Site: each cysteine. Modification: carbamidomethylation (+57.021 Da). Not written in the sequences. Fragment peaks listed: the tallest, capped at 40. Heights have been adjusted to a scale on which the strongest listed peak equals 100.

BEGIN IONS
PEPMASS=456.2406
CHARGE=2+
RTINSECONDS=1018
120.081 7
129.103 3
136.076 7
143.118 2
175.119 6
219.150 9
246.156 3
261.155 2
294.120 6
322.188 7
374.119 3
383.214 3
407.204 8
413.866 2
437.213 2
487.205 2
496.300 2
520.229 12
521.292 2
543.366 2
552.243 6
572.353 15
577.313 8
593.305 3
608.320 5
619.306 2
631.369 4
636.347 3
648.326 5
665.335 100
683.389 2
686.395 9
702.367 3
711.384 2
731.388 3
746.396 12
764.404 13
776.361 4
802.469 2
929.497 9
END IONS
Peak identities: y1 = 175.119; y2 = 246.156; y5 = 608.320; y6 = 665.335; y7 = 764.404; y7-H2O = 746.396; a2 = 219.150; imm F = 120.081
Proposed sequence: FVGSQFAR
Reliability: 0.99
Modified residues: none | Chemical formula: C42H62N12O11 | Cleavages seen: 5 of 7 | From protein: Uncharacterized protein (CHLRE_16g655150v5, A0A2K3CT48) | Location: 92-99 | Organism: Chlamydomonas reinhardtii | Neutral mass: 910.467 Da

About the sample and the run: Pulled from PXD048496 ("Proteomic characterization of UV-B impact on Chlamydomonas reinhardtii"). This sample is of Chlamydomonas reinhardtii origin. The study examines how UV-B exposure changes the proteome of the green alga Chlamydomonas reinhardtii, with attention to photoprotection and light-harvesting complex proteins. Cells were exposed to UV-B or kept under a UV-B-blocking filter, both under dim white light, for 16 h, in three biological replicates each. Recorded for this sample: material: cells, membrane-enriched pellet; treatment: control (UV-B blocked); time: 16 h; medium: High Salt Medium. The digesting enzyme was trypsin. Note that the instrument was Q Exactive HF.